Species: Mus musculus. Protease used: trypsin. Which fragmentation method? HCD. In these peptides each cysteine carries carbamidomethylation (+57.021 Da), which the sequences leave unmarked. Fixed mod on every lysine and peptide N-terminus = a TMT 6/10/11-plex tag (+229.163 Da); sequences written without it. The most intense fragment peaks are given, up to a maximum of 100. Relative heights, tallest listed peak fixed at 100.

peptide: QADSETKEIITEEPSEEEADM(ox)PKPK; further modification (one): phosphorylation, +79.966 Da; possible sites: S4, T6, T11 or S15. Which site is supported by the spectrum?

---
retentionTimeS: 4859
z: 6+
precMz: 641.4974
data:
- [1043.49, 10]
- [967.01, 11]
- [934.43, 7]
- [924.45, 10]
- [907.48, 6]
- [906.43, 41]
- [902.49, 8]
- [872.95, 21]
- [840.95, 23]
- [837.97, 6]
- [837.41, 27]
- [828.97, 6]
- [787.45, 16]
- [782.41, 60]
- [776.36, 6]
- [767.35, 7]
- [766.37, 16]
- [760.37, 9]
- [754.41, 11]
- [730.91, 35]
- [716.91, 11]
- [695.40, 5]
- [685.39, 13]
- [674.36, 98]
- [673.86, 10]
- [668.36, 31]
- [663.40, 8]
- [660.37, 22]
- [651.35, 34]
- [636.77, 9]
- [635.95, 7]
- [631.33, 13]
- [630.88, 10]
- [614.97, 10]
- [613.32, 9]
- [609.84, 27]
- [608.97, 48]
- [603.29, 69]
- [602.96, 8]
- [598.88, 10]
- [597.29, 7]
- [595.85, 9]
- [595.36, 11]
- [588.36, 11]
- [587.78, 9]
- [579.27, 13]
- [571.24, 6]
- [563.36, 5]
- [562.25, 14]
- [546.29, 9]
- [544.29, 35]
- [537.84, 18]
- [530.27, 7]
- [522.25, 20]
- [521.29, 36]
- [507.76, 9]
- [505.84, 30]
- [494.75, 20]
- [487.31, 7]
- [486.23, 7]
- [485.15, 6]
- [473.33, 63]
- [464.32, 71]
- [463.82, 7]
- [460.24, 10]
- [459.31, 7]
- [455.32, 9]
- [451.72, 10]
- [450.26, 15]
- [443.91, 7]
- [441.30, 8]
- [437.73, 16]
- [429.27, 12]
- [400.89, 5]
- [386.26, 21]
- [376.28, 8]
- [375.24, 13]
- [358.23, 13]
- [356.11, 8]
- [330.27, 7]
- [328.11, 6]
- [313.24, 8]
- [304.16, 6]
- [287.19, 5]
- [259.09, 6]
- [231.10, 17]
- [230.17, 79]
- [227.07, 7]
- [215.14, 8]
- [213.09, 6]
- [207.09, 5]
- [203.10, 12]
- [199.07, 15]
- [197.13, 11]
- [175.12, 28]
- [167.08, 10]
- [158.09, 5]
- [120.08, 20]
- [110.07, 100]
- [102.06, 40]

It is on S15, making the peptide QADSETKEIITEEPS(ph)EEEADM(ox)PKPK. The site that agrees with b11(2+) at 837.97, b12(2+) at 902.49 and b13(2+) at 967.01 is S15 and not T11. A fit to b7(2+) at 609.84, b8(2+) at 674.36 and b9(2+) at 730.91 is obtained with S15 and not with T6. The observation of b7(2+) at 609.84, b8(2+) at 674.36 and b9(2+) at 730.91 is consistent with S15 and inconsistent with S4.

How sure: 0.98
Assignments:
- Imm-E, 102.06
- intact tag, 230.17
- b1, 358.23
- y1, 376.28
- b2, 429.27
- y2-H2O, 455.32
- y4(2+), 464.32
- y2, 473.33
- y5-CH4SO(2+), 505.84
- y5(2+), 537.84
- b3, 544.29
- y6-CH4SO(2+), 563.36
- int. ETK, 588.36
- y6(2+), 595.36
- y7-CH4SO(2+), 598.88
- b7(2+), 609.84
- b4-H2O, 613.32
- y7(2+), 630.88
- b4, 631.33
- y8-CH4SO(2+), 663.40
- b8(2+), 674.36
- y8(2+), 695.40
- b9(2+), 730.91
- b5, 760.37
- b10(2+), 787.45
- b11-H2O(2+), 828.97
- b11(2+), 837.97
- b12(2+), 902.49
- y12-H3PO4(2+), 907.48
- b13(2+), 967.01